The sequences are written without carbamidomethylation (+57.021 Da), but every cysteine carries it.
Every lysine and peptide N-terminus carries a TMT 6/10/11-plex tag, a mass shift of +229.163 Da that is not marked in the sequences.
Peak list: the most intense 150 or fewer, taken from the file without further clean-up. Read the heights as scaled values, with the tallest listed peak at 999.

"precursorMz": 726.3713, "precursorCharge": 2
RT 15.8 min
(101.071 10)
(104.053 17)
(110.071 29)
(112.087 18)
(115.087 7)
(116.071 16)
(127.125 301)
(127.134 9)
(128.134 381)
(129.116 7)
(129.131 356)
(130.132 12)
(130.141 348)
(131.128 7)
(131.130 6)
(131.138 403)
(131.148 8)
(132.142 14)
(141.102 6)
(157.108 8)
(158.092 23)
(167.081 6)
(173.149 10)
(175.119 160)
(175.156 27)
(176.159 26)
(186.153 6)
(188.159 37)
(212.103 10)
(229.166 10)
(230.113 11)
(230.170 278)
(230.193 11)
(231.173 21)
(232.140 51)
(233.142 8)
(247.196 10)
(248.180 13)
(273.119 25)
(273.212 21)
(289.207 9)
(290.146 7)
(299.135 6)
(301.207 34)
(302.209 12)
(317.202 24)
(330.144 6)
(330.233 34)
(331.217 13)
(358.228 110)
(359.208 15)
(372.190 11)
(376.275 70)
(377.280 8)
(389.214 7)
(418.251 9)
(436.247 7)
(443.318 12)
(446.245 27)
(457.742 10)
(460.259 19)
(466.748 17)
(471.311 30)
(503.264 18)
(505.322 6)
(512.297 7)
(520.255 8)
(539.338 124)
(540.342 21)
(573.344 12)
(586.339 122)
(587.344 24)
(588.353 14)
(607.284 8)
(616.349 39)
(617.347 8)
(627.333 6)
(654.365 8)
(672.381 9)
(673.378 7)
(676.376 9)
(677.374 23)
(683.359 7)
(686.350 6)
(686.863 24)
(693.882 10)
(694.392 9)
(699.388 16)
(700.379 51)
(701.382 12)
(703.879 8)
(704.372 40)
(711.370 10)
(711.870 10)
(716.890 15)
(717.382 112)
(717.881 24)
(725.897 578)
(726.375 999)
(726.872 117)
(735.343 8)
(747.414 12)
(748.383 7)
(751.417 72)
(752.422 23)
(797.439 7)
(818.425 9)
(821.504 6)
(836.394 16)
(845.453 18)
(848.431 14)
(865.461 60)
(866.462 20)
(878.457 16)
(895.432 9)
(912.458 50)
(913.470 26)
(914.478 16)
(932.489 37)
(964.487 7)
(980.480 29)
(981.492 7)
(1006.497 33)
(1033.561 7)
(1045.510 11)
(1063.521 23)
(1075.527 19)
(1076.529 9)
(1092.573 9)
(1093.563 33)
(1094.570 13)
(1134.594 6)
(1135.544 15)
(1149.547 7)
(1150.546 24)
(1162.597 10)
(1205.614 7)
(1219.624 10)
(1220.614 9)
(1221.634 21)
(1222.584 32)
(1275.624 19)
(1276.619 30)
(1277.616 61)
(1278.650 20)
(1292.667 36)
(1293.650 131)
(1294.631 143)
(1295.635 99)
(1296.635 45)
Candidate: SEGLTQSMVDR - 99%
Modified residues: only the fixed ones
Monoisotopic mass: 1450.7289 Da
Share of listed intensity explained: 56%
Bond coverage: 10 of 10
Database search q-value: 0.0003
Protein match: KAT8 regulatory NSL complex subunit 3 (KANSL3, H9L0K6)
Protein positions: 451-461
Measured neutral mass: 1450.728 Da
Order not shown by the fragments: none
Peak annotations: 101.071: Imm-Q; 104.053: Imm-M; 112.087: Imm-R-NH3; 127.125: tag reporter; 127.134: tag reporter; 128.134: tag reporter; 129.131: tag reporter; 130.132: tag reporter; 130.141: tag reporter; 131.130: tag reporter; 131.138: tag reporter; 131.148: tag reporter; 132.142: tag reporter iso1; 157.108: y1-H2O; 158.092: y1-NH3; 175.119: y1; 230.170: whole tag; 231.173: whole tag iso1; 273.119: y2-NH3; 289.207: a1; 290.146: y2; 317.202: b1; 372.190: y3-NH3; 389.214: y3; 418.251: a2; 446.245: b2; 503.264: b3; 520.255: y4; 588.353: a4; 607.284: y5; 616.349: b4; 617.347: b4 iso1; 699.388: b5-H2O; 726.375: precursor++; 726.872: precursor++ iso1; 735.343: y6; 836.394: y7; 845.453: b6; 932.489: b7; 1006.497: y9; 1045.510: b8-H2O; 1063.521: b8; 1134.594: a9; 1135.544: y10; 1162.597: b9; 1277.616: b10
Probable co-eluting peptide: QIDNPDYK [z=2] - 376.275: y1; 471.311: b2; 539.338: y2; 586.339: b3; 654.365: y3; 700.379: b4; 751.417: y4; 797.439: b5; 865.461: y5; 912.458: b6; 1075.527: b7

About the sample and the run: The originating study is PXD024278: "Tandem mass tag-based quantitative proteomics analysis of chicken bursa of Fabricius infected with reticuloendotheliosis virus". Sample from Gallus gallus. Digested with trypsin. Acquired on Q Exactive Plus with HCD.